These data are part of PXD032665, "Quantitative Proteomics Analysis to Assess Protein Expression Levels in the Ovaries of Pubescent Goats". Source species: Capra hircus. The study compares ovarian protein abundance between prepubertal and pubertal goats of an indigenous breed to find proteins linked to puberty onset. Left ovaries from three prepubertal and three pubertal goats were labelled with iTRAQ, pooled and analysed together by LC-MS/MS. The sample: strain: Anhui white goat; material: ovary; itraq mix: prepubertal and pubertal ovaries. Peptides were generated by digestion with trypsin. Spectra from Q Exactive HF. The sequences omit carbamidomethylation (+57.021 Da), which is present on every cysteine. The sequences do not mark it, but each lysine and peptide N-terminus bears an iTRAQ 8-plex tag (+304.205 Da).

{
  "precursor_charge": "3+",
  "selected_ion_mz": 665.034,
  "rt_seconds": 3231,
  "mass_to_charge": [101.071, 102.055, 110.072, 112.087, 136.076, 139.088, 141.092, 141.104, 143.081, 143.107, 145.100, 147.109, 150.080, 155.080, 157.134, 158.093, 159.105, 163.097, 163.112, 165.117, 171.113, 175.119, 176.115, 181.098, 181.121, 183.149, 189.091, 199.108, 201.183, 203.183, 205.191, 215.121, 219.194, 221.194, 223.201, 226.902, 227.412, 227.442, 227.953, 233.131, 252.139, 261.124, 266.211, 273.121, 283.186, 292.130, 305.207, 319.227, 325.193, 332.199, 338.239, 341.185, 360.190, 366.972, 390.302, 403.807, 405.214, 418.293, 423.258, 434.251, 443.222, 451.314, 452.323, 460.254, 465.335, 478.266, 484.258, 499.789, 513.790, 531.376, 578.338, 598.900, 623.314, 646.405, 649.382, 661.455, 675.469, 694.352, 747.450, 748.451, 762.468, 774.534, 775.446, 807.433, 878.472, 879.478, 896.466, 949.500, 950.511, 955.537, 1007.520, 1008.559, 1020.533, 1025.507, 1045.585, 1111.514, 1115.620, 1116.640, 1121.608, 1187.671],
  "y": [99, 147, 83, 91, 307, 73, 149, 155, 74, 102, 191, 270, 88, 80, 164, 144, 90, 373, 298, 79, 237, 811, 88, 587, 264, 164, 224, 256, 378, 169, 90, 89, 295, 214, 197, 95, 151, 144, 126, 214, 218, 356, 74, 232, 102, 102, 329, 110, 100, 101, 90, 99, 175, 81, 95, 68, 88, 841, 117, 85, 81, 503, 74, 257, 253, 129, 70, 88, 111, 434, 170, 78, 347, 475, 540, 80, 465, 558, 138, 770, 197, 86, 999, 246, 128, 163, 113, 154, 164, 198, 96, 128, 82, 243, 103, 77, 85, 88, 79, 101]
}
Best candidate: IIN(deam)EPTAAAIAYGLDR (confidence 0.99)
Mods: deamidation on N3
Molecular formula: C82[13C]7H145N22[15N]O28
Calculated monoisotopic mass: 1992.0835 Da
Bonds covered: 13 of 15
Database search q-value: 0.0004
Neutral mass: 1992.080 Da
Fragment matches:
775.446: b4
418.293: b1
175.119: y1
694.352: y6
646.405: b3
531.376: b2
623.314: y5
136.076: immonium Y
460.254: y4
807.433: y7
273.121: y2-NH3
955.537: b6-H2O
950.511: y9 13C
949.500: y9
102.055: immonium E
158.093: y1-NH3
747.450: a4
878.472: y8
292.130: internal AYG
390.302: a1
112.087: immonium R-NH3
405.214: internal IAYG
1115.620: b8
1020.533: y10
443.222: y4-NH3
1121.608: y11